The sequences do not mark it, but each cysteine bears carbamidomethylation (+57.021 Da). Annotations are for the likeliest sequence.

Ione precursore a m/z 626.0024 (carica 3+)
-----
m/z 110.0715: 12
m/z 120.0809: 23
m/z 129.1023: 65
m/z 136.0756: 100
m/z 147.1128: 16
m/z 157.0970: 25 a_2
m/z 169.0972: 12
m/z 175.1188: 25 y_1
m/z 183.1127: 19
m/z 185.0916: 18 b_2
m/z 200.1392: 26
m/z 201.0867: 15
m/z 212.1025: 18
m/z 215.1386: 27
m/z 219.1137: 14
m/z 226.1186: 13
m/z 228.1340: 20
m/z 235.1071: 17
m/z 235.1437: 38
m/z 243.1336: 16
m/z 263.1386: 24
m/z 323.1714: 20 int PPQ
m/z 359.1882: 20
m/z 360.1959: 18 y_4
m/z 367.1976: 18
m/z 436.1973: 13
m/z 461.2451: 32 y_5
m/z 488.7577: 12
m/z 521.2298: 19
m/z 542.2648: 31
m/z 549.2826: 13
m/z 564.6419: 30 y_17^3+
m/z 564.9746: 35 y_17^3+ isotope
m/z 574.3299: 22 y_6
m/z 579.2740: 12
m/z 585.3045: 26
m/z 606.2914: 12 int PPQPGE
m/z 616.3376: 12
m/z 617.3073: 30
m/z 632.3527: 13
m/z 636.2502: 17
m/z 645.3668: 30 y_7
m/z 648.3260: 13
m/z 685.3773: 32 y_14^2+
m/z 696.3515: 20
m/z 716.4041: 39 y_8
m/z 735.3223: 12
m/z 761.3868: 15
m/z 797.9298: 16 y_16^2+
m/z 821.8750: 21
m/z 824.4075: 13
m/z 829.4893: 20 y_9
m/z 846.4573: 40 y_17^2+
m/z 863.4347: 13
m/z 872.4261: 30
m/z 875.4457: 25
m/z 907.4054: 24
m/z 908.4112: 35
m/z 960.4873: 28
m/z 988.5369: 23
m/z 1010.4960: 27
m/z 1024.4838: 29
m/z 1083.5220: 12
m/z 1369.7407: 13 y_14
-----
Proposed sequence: PSPPQPGEEKLAALTAGGR - 99%
Molecular formula: C81H134N24O27
Calculated monoisotopic mass: 1874.9850 Da
Mass error: +0.2 ppm
Cleavages seen: 10 of 18
Protein match: Carnitine O-palmitoyltransferase 1, muscle isoform (Cpt1b, Q924X2)
Organism: Mus musculus
Precursor neutral mass: 1874.985 Da

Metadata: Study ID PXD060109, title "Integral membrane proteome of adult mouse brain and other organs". The sample derives from Mus musculus. Conditions of this sample: genotype: wild type; material: heart; extract: integral membrane fraction (carbonate-extracted); time: adult. Enzyme: trypsin.